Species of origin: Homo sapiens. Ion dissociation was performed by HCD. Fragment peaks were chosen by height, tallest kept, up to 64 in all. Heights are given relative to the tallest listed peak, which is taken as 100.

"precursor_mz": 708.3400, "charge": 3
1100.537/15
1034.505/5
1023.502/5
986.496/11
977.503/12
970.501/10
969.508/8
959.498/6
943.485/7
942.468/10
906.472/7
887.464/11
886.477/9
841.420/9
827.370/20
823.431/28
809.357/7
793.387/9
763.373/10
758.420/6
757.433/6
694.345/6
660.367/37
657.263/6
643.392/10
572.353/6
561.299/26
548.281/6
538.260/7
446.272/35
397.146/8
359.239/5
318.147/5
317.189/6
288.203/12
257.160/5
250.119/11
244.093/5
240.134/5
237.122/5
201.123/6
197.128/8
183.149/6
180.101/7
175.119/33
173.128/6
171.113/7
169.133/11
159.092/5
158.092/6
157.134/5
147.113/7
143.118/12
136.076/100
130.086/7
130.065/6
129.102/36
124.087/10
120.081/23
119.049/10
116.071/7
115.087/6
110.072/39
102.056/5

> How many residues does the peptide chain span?
It contains 19 residues.

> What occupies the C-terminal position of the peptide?
Arginine, i.e. R.

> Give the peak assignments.
y1 +R = 175.12; y4 +TAV = 446.27; y5 +D = 561.30; y6 +V = 660.37; y7 +Y = 823.43; y8 +Y = 986.50; y9 +N = 1100.54; b2 +GL = 171.11; b3 +M[Oxidation] = 318.15; b8 = 827.37; b10 +PV = 1023.50; y1-NH3 = 158.09; y2-NH3 = 257.16; b8-CH4SO = 763.37; b8-H2O = 809.36; b10-CH4SO = 959.50; a2 = 143.12; internal-PV-CO = 169.13; internal-PV = 197.13; internal-HSGD = 397.15; Imm-H = 110.07; Imm-Y = 136.08

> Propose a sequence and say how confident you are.
#1 GLM[Oxidation]IHSGDPVNYYVDTAVR, probability 0.90

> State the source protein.
Small ribosomal subunit protein uS3 (RPS3, P23396), residues 155 to 173.

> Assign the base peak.
m/z: 136.076 | Ion: Imm-Y | Description: the immonium ion of tyrosine

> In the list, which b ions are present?
b2, b3, b8 and b10.

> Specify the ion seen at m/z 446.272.
The peak at m/z 446.272 is y4: the last 4 residues (TAVR), charge 1+.